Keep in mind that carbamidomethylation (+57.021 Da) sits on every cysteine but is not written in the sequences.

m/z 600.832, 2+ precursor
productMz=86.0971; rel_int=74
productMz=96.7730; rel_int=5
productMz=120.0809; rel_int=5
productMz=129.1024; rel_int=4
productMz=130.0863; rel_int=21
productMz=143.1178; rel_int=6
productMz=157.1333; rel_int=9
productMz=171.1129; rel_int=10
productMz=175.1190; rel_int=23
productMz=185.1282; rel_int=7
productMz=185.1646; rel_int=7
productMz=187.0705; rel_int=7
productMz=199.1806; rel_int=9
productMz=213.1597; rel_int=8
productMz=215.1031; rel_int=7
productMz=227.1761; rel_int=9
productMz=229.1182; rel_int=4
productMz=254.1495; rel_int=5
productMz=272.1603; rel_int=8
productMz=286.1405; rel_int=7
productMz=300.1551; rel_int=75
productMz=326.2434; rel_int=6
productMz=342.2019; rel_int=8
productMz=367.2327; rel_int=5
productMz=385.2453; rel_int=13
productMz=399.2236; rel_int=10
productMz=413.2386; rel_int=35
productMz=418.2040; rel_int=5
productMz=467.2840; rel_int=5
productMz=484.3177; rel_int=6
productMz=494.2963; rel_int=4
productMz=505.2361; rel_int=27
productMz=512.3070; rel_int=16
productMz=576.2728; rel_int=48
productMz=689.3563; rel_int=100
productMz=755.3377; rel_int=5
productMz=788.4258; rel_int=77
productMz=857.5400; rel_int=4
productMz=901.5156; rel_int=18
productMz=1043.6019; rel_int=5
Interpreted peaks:
| m/z | ion |
|---|---|
| 86.0971 | imm. L/I |
| 157.1333 | internal-IA-CO |
| 175.1190 | y1+ |
| 185.1282 | internal-IA |
| 185.1646 | internal-LV-CO |
| 187.0705 | b2+ |
| 199.1806 | internal-LL-CO |
| 213.1597 | internal-LV |
| 227.1761 | internal-LL |
| 229.1182 | internal-DL |
| 272.1603 | a3+ |
| 300.1551 | b3+ |
| 326.2434 | internal-LLV |
| 342.2019 | internal-DLL |
| 385.2453 | a4+ |
| 413.2386 | b4+ |
| 418.2040 | y3+ |
| 494.2963 | b5-H2O+ |
| 505.2361 | y4+ |
| 512.3070 | b5+ |
| 576.2728 | y5+ |
| 689.3563 | y6+ |
| 788.4258 | y7+ |
| 901.5156 | y8+ |
Best match: ADLLVIASQDR - confident
Modified residues: none | Calculated monoisotopic mass: 1199.6510 Da | Matched intensity: 84% | Cleavages seen: 8 of 10 | Neutral mass: 1199.649 Da | Peptide ends: one end was not made by the enzyme | Order taken from the database: A1-D2, Q9-D10

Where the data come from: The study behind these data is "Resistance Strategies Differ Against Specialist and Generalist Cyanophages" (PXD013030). Conditions of this sample: organism: Synechococcus; treatment: cyanophage infection. The digesting enzyme was trypsin. Peptides were fragmented with HCD and the spectra were recorded on Q Exactive.